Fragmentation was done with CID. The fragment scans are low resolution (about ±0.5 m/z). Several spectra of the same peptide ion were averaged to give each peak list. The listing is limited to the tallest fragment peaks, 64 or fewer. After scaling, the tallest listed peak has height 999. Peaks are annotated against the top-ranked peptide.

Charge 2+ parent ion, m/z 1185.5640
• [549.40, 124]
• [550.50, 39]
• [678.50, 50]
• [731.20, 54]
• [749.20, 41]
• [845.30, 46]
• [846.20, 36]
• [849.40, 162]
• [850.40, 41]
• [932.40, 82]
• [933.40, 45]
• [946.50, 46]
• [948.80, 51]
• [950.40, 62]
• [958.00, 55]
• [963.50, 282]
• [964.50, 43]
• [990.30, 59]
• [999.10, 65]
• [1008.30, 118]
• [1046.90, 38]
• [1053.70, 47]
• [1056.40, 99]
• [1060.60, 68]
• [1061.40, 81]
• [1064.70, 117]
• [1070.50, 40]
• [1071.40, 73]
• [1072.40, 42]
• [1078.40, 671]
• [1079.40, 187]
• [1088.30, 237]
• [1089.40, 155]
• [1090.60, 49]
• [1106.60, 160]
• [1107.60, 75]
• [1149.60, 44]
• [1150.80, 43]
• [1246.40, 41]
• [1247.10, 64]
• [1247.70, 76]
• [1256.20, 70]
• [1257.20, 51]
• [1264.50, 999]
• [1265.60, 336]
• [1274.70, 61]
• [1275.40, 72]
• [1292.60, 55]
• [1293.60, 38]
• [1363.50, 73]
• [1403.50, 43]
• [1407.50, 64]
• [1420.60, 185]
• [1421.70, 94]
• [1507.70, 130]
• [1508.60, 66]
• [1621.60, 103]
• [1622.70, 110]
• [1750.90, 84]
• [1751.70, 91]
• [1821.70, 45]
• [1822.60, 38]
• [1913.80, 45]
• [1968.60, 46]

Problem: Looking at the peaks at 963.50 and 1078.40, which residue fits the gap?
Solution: Subtraction gives 114.90, which matches the residue mass of aspartate (D) (115.03).

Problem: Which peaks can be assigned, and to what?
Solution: 549.40 y_4, 550.50 y_4 isotope, 678.50 y_5, 731.20 b_6-H2O, 749.20 b_6, 845.30 b_7-H2O, 849.40 y_7, 850.40 y_7 isotope, 932.40 b_8-H2O, 946.50 y_8-NH3, 950.40 b_8, 963.50 y_8, 964.50 y_8 isotope, 990.30 b_9-NH3, 1008.30 y_18++, 1060.60 y_9-H2O, 1061.40 y_9-NH3, 1064.70 y_19++, 1078.40 y_9, 1079.40 y_9 isotope, 1106.60 b_10, 1107.60 b_10 isotope, 1264.50 y_11, 1265.60 y_11 isotope, 1274.70 b_12-H2O, 1292.60 b_12, 1293.60 b_12 isotope, 1363.50 y_12, 1403.50 y_13-NH3, 1407.50 b_13, 1420.60 y_13, 1421.70 y_13 isotope, 1507.70 y_14, 1508.60 y_14 isotope, 1621.60 y_15, 1622.70 y_15 isotope, 1750.90 y_16, 1821.70 b_17, 1822.60 b_17 isotope, 1913.80 y_17

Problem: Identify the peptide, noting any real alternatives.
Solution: EILTYENSGVSVDNGNEFVQR
Confidence in the match: very high

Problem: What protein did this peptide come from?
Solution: Bifunctional purine biosynthetic protein ADE1 (ade1, P20772), residues 435 to 455.

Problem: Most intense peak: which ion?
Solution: At m/z 1264.50 the ion is y_11, which denotes the last 11 residues (SVDNGNEFVQR), charge 1+.

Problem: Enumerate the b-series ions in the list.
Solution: b6, b8, b10, b12, b13 and b17.

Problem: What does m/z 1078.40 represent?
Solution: m/z 1078.40 represents y_9, namely the last 9 residues (DNGNEFVQR), charge 1+.